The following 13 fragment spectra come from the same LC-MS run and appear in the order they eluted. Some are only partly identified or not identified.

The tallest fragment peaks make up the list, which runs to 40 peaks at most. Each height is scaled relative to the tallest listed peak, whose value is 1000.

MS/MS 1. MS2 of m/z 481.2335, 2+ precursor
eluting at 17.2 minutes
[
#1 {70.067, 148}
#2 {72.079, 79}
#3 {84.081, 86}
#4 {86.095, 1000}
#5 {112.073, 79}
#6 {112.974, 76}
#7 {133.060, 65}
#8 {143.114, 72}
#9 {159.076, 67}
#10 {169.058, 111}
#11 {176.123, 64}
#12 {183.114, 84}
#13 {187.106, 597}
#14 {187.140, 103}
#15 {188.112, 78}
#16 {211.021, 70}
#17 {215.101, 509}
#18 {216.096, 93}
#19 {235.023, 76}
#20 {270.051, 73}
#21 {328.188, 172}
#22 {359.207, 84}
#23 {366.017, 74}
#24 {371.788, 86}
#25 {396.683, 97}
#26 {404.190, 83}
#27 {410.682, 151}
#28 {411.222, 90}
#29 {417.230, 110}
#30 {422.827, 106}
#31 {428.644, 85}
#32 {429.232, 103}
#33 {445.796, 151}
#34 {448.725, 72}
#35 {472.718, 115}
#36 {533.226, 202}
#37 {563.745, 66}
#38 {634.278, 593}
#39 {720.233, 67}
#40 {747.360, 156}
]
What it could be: not identified

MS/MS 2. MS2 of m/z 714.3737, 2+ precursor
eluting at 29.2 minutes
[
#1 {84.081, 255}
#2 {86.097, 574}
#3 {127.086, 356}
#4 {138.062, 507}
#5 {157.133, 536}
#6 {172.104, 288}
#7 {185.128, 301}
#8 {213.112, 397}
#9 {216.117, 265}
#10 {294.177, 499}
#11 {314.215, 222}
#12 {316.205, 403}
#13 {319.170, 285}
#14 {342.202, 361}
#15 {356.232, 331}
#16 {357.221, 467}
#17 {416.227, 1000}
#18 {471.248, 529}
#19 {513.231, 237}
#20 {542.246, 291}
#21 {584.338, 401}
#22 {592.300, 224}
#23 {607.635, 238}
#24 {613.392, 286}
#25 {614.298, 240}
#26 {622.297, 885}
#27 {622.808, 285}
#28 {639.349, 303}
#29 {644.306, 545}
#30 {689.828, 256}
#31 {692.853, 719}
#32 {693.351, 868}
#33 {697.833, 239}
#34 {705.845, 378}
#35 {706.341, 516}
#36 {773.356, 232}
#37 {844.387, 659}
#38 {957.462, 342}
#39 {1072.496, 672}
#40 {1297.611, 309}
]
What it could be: no reliable match

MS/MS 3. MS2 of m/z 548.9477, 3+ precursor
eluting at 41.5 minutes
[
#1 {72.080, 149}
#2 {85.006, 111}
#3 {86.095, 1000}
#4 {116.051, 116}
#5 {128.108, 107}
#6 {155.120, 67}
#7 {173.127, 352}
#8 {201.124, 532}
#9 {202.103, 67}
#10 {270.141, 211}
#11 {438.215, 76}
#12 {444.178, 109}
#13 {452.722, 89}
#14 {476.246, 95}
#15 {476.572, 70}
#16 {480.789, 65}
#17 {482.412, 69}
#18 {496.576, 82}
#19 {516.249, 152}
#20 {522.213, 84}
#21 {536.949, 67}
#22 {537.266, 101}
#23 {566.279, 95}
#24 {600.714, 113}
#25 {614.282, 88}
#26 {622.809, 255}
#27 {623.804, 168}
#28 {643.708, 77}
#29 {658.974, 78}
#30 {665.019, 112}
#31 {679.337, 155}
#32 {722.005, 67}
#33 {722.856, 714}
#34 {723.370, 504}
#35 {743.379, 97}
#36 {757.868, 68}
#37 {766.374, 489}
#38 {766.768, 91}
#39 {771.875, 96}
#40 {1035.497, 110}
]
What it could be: {"LSSINVENVES(+27.99)NRR": 0.30}
Fragment ions: 516.249: y8 2+; 622.809: y10 2+; 679.337: y11 2+; 722.856: y12 2+; 766.374: y13 2+; 201.124: b2; 743.379: b7; 614.282: y10-NH3 2+; 757.868: y13-NH3 2+; 270.141: b3-H2O; 173.127: a2; 72.080: immonium V; 86.095: immonium L/I

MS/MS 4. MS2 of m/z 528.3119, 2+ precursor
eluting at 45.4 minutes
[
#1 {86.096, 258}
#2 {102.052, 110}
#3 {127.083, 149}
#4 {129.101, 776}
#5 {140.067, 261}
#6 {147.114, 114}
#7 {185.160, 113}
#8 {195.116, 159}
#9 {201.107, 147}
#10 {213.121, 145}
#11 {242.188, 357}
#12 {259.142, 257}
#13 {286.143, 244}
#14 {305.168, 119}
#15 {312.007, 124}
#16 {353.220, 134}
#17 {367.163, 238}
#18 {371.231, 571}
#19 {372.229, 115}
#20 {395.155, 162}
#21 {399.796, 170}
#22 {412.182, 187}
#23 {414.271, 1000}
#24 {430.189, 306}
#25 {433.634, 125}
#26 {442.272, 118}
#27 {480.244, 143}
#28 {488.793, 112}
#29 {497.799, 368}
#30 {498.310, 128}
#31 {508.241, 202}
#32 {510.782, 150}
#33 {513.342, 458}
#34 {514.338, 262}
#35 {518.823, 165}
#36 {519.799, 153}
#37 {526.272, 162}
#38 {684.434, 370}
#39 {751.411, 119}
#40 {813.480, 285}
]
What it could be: {"EEK(+43.01)IVPGIK": 0.90}
Fragment ions: 147.114: y1; 414.271: y4; 513.342: y5; 430.189: b3; 129.101: y1-H2O; 242.188: y2-H2O; 412.182: b3-H2O; 519.799: precursor-NH3 2+; 86.096: immonium L/I

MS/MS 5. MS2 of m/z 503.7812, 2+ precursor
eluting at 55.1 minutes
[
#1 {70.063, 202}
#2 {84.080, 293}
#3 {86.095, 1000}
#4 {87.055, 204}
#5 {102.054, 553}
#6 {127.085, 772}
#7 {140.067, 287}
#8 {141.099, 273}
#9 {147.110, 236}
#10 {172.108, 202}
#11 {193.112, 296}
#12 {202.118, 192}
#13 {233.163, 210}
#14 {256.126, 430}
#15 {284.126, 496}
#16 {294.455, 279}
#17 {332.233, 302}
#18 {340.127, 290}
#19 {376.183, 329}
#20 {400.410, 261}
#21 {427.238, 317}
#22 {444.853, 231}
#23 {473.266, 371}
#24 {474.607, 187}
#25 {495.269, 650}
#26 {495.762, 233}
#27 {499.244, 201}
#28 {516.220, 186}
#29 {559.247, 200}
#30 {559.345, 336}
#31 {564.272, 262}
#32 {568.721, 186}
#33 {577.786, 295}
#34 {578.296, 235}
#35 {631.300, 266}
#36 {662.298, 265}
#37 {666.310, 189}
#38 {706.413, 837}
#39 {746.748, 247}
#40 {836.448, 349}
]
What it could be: {"K(+43.01)EFLDALK": 0.80, "(+43.01)-KEFLDALK": 0.10}
Fragment ions (first sequence): 147.110: y1; 559.345: y5; 706.413: y6; 284.126: b2-NH3; 495.269: precursor-NH3 2+; 84.080: immonium K-NH3; 86.095: immonium L/I; 102.054: immonium E

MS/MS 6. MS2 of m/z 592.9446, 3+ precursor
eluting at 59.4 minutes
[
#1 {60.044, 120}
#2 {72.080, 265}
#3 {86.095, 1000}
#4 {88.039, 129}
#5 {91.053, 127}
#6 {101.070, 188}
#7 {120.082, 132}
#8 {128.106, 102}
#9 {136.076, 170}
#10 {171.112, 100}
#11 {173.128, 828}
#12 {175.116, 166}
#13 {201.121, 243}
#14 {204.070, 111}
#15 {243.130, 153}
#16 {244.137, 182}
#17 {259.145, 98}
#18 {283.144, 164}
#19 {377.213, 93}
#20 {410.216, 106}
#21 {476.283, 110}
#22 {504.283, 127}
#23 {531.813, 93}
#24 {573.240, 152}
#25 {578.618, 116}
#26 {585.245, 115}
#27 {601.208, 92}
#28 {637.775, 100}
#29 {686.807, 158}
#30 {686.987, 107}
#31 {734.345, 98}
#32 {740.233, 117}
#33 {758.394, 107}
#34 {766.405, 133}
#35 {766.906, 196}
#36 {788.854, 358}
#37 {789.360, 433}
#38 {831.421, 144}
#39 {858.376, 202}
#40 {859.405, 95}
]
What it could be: {"SIGFVSDNVGLDADHCK": 0.70}
Fragment ions: 573.240: y5; 858.376: y8; 686.807: y13 2+; 788.854: y15 2+; 201.121: b2; 504.283: b5; 585.245: y11-NH3 2+; 60.044: a1; 173.128: a2; 476.283: a5; 171.112: internal IG; 72.080: immonium V; 86.095: immonium L/I; 88.039: immonium D; 120.082: immonium F; 789.360: y15 2+ M+1

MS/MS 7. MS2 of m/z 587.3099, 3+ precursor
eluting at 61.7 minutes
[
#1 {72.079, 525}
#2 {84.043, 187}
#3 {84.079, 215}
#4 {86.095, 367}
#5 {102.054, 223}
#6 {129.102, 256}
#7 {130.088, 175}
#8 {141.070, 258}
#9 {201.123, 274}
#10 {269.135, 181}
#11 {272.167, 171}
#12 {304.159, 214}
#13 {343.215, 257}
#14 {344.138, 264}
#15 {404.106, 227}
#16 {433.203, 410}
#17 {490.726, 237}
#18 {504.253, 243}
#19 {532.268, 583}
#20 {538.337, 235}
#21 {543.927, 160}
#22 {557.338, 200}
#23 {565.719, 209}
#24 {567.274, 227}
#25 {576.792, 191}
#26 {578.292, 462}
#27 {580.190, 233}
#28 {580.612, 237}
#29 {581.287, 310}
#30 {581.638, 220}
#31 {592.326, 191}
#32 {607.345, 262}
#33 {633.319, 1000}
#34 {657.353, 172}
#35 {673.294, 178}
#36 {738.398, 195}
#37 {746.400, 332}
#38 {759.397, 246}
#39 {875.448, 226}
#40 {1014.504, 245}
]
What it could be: {"VAK(+43.01)TVDVEELTVEER": 0.60, "(+43.01)-VAKTVDVEELTVEER": 0.30}
Fragment ions (first sequence): 304.159: y2; 433.203: y3; 532.268: y4; 633.319: y5; 746.400: y6; 875.448: y7; 657.353: b6; 1014.504: b9; 72.079: immonium V; 84.043: immonium E-H2O; 86.095: immonium L/I; 102.054: immonium E

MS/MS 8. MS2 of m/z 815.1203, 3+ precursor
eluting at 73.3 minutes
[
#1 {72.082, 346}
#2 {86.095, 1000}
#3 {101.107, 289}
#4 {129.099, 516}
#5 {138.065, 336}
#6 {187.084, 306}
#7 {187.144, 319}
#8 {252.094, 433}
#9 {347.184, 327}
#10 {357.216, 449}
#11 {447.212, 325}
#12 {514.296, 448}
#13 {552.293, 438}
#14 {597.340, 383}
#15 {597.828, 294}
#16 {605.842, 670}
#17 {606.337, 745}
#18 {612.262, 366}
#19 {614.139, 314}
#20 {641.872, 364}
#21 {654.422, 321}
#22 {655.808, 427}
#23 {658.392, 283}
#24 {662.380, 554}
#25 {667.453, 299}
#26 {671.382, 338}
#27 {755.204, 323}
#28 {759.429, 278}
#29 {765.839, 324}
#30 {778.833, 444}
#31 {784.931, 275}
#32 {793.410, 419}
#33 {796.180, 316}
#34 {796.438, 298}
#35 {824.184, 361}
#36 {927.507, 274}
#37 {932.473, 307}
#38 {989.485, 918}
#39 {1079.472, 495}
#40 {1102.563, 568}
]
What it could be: {"KLAEISGK(+43.01)GVTTIIGGGDSVAAVEK": 0.20, "K(+43.01)LAEISGKGVTTIIGGGDSVAAVEK": 0.10}
Fragment ions (first sequence): 932.473: y10; 989.485: y11; 1102.563: y12; 671.382: b13 2+; 357.216: y3-H2O; 605.842: b12-H2O 2+; 606.337: b12-NH3 2+; 662.380: b13-H2O 2+; 101.107: a1; 72.082: immonium V; 86.095: immonium L/I

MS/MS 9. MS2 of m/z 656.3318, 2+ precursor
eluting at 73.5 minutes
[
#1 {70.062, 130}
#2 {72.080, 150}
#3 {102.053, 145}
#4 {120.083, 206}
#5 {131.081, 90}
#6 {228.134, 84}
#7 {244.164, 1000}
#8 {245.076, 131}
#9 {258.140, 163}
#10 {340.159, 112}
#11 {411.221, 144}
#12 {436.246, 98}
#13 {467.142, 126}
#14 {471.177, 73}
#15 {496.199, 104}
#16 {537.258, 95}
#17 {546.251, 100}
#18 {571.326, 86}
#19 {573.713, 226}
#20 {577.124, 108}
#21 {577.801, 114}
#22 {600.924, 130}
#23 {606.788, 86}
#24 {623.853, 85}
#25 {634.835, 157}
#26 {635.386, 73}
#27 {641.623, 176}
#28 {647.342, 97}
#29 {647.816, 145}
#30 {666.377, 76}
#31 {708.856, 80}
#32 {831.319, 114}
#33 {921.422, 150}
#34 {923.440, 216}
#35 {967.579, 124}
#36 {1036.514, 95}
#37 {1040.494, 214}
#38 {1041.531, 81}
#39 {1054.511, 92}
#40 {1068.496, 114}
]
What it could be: {"TGC(+57.02)AKSFAPFPK with an M+1 precursor": 0.40}
Fragment ions: 244.164: y2; 131.081: a2; 120.083: immonium F

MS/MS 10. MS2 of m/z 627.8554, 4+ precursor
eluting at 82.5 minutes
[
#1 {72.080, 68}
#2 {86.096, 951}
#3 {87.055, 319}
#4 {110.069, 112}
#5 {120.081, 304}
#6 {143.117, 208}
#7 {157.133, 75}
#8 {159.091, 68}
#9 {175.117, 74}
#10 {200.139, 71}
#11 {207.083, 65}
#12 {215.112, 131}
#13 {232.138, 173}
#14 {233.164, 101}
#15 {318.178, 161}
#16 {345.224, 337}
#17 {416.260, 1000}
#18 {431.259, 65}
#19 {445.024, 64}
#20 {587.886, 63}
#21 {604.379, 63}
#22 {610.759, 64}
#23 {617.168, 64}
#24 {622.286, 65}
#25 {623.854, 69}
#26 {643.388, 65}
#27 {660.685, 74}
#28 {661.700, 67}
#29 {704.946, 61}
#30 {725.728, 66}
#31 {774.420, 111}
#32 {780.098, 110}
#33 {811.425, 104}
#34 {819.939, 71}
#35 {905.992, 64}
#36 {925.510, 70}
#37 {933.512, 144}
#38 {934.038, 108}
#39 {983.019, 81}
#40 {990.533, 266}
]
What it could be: {"GLFIIDKE(+14.02)GVIQHSTVNNLAIGR": 0.50, "GLFIIDK(+14.02)EGVIQHSTVNNLAIGR": 0.15, "GLFIID(+14.02)KEGVIQHSTVNNLAIGR": 0.15}
Fragment ions (first sequence): 175.117: y1; 232.138: y2; 345.224: y3; 416.260: y4; 643.388: y6; 925.510: y17 2+; 983.019: y18 2+; 780.098: y21 3+; 318.178: b3; 431.259: b4; 933.512: b17 2+; 990.533: b18 2+; 660.685: b18 3+; 215.112: y2-NH3; 143.117: a2; 72.080: immonium V; 86.096: immonium L/I; 87.055: immonium N; 110.069: immonium H; 120.081: immonium F

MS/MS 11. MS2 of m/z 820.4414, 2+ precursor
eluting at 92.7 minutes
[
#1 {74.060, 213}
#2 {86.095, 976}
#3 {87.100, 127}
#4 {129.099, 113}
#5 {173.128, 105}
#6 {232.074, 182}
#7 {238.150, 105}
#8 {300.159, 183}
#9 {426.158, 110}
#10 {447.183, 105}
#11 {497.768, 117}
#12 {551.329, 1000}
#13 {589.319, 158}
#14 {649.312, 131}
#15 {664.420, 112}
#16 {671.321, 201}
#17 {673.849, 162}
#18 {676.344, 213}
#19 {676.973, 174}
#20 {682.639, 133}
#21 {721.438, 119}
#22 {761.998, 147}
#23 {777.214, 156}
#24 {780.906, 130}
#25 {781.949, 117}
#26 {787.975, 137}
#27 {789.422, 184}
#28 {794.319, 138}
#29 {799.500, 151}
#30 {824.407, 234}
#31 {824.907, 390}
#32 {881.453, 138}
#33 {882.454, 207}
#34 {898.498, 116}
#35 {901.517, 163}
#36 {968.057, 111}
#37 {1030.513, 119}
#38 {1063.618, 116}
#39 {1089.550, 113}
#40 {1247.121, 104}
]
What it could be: no confident match

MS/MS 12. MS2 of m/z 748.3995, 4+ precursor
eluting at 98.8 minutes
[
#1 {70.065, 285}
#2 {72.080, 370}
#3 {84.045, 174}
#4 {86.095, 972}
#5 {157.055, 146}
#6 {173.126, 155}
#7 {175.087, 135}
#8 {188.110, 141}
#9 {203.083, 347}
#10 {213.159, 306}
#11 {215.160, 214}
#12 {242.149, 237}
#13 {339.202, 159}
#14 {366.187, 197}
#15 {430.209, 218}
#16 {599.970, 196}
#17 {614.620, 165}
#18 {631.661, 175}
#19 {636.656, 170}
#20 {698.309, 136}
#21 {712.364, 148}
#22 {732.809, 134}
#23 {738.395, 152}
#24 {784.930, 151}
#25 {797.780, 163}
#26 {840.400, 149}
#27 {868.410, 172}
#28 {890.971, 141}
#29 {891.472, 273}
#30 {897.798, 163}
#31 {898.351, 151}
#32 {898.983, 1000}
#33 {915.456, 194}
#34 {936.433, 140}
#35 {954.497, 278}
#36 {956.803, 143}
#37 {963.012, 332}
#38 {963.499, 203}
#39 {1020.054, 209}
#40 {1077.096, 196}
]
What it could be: {"AMVQANPQILQPMLQE(+14.02)LGKQNPQLMR": 0.25, "AMVQANPQILQPMLQELGK(+14.02)QNPQLMR": 0.10}
Fragment ions (first sequence): 784.930: y13 2+; 898.983: y15 2+; 963.012: y16 2+; 203.083: b2; 430.209: b4; 840.400: b8; 954.497: y16-NH3 2+; 175.087: a2; 242.149: internal QI; 339.202: internal PQI; 70.065: immonium P; 72.080: immonium V; 84.045: immonium Q-NH3; 86.095: immonium L/I

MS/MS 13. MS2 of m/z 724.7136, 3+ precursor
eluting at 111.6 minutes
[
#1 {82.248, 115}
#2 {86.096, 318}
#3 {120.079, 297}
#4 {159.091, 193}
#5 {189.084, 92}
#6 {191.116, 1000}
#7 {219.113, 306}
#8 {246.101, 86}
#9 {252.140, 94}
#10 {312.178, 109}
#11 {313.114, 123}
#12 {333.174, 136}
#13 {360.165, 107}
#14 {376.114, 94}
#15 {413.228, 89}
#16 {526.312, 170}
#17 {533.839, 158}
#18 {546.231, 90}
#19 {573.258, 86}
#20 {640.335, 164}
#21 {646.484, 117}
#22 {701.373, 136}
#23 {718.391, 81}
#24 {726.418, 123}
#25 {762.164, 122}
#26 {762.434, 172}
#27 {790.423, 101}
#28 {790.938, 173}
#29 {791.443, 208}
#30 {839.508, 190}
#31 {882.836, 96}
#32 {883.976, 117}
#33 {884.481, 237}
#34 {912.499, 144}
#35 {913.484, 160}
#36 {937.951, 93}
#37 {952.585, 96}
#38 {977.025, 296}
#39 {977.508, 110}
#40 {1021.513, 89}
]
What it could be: {"AFEGWGTNES(+27.99)LIISILTHR": 0.55, "AFEGWGT(+27.99)NESLIISILTHR": 0.30}
Fragment ions (first sequence): 312.178: y2; 413.228: y3; 526.312: y4; 726.418: y6; 839.508: y7; 952.585: y8; 791.443: y14 2+; 884.481: y15 2+; 977.508: y17 2+; 219.113: b2; 191.116: a2; 86.096: immonium L/I; 120.079: immonium F; 159.091: immonium W

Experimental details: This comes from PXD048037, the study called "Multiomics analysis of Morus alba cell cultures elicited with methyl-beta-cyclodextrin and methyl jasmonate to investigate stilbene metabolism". The sample was prepared from Morus alba. Lyophilized cells washed, phenol protein extraction, methanol/ammonium acetate precipitation, trypsin digestion, C18 cleanup; Agilent 1290 UHPLC with AdvanceBio Peptide mapping column, 3-40% ACN gradient, 6550 iFunnel Q-TOF, Auto MS/MS top 20, label-free. Experimental condition: material: suspension culture cells; extract: total protein, phenol extraction, tryptic digest. The peptides come from proteins digested with trypsin. Instrument = 6550 iFunnel Q-TOF LC/MS; fragmentation = CID.